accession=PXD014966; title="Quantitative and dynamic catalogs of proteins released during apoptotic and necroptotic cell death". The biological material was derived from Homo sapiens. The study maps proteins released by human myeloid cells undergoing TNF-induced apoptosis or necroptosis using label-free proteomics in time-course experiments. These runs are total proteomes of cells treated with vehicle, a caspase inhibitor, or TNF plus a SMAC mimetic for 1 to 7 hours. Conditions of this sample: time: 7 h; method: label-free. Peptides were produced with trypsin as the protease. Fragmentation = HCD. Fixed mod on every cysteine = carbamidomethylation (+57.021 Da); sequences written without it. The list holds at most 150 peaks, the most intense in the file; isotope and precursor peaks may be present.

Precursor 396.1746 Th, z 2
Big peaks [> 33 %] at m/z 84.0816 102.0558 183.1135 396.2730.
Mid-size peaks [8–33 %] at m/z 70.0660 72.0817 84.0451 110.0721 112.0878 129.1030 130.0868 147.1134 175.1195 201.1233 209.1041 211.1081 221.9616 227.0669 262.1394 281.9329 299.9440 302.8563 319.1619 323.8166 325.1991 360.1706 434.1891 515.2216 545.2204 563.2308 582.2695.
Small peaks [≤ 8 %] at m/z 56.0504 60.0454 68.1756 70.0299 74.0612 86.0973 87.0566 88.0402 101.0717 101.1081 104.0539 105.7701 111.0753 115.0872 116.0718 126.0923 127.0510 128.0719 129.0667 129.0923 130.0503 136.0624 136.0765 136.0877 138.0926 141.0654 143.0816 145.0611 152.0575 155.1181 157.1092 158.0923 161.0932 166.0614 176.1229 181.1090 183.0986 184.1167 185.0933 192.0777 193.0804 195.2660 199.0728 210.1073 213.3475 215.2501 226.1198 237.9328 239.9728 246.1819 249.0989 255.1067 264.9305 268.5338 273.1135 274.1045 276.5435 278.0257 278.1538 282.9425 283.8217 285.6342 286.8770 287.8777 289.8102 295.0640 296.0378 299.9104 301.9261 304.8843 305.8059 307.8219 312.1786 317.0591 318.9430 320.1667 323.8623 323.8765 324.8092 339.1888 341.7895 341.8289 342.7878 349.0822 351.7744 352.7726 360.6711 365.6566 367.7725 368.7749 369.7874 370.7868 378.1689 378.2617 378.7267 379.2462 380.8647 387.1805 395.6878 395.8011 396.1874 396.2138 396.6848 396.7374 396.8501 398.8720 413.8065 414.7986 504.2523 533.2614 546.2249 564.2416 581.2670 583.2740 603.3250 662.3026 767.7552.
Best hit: EVEDGDK (95%)
Precursor error: +0.2 ppm; Bonds covered: 6 of 6; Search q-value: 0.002; Source protein: Cullin-4A (CUL4A, Q13619); Neutral mass: 790.335 Da; Stretches of unproven order: none
Peak annotations: immonium V at 72.0817; immonium E-H2O at 84.0451; immonium K-NH3 at 84.0816; immonium D at 88.0402; immonium K at 101.1081; a1+ at 102.0558; y1-H2O+ at 129.1030; y1-NH3+ at 130.0868; y1+ at 147.1134; a2+ at 201.1233; b2-H2O+ at 211.1081; y2+ at 262.1394; y5-H2O++ at 273.1135; y3+ at 319.1619; y3+ isotope at 320.1667; y4+ at 434.1891; y5-H2O+ at 545.2204; y5-H2O+ isotope at 546.2249; y5+ at 563.2308; y6+ at 662.3026